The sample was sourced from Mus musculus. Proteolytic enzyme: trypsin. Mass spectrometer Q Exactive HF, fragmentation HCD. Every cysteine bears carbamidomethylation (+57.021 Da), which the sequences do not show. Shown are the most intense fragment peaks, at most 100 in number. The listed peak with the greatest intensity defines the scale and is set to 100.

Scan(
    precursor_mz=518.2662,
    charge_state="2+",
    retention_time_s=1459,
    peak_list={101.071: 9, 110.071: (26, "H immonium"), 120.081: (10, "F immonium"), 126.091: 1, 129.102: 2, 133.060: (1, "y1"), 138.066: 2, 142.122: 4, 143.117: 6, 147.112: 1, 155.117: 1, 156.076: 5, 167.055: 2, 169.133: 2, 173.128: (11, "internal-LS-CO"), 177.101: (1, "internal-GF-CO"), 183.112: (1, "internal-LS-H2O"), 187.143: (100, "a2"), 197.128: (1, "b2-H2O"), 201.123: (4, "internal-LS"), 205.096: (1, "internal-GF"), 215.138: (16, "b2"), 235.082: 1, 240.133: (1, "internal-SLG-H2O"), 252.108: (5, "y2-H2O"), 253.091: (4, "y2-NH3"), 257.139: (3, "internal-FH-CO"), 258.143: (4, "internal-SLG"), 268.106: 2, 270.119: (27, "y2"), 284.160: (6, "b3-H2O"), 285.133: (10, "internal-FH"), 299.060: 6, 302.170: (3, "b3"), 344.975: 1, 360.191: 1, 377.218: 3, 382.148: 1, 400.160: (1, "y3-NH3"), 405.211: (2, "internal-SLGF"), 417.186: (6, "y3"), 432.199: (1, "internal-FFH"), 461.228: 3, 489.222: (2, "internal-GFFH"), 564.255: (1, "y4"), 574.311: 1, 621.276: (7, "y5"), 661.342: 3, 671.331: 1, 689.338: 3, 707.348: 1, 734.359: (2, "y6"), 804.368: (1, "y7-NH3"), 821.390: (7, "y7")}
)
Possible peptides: {"TLSLGFFHN": "99%"}
Molecular formula: C49H70N12O13; Matched intensity: 82%; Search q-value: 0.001; Protein: NACHT, LRR and PYD domains-containing protein 3 (Nlrp3, Q8R4B8); Residues: 676-684; Species: Mus musculus; Specificity: one end was not made by the enzyme; Order not fixed by the main ion series: T1-L2